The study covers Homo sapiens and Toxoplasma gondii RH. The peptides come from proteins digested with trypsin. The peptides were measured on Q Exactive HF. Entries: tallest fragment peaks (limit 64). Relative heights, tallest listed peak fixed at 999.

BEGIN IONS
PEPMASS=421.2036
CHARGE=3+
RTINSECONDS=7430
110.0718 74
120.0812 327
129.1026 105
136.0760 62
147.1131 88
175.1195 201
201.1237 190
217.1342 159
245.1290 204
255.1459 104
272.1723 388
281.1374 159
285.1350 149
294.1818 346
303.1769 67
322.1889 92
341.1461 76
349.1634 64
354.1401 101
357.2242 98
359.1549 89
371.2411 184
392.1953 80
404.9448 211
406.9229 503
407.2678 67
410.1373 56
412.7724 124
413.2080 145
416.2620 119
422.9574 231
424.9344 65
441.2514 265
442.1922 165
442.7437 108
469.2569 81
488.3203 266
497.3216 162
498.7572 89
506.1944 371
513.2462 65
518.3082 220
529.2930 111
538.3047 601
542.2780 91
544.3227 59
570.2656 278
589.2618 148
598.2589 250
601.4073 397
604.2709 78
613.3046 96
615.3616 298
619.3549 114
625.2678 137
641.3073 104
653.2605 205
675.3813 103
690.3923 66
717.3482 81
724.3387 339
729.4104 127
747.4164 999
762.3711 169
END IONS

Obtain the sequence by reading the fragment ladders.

The precursor has m/z 421.2036 and charge 3+, which gives a neutral mass of 1260.589 Da.

y series, read from the C-terminus, beginning at water plus a proton (19.018):
y1 147.1131: +128.0953 = K
y2 294.1818: +147.0687 = F
y3 441.2514: +147.0696 = F
y4 538.3047: +97.0533 = P
How far from the last y ion to MH+? 723.29 = a gap that this step does not resolve

b fragments, read from the N-terminus, starting with one proton (1.007):
b? 359.1549: +358.1476 = a gap that this step does not resolve
b? 506.1944: +147.0395 = M(+15.99)
b? 653.2605: +147.0661 = F

Given the precursor mass, the b ion at 653.2605 and the y ion at 538.3047 break bonds that are 71.04 apart: A

Result: <358.1476>M[Oxidation]FAPFFK, incomplete where a mass is shown.

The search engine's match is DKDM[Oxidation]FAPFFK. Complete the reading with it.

358.1476: DKD, 358.149 by calculation
Calculated mass 1260.585 Da; observed 1260.589 Da.

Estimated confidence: secure
Marked peaks: 147.1131 y1 +K, 294.1818 y2 +F, 441.2514 y3 +F, 538.3047 y4 +P, 359.1549 b3 +DKD, 506.1944 b4 +M[Oxidation], 653.2605 b5 +F, 129.1026 y1-H2O, 341.1461 b3-H2O, 442.1922 b4-CH4SO, 589.2618 b5-CH4SO, 354.1401 b6-NH3^2, 625.2678 a5, 392.1953 PFF internal, 410.1373 DM[Oxidation]F internal, 120.0812 F immonium
Looks chimeric with: DLFHGATFVPR/3 at m/z 420.56, with 175.1195 y1, 272.1723 y2, 371.2411 y3, 513.2462 b4, 518.3082 y4, 570.2656 b5, 619.3549 y5, 641.3073 b6, 690.3923 y6, 747.4164 y7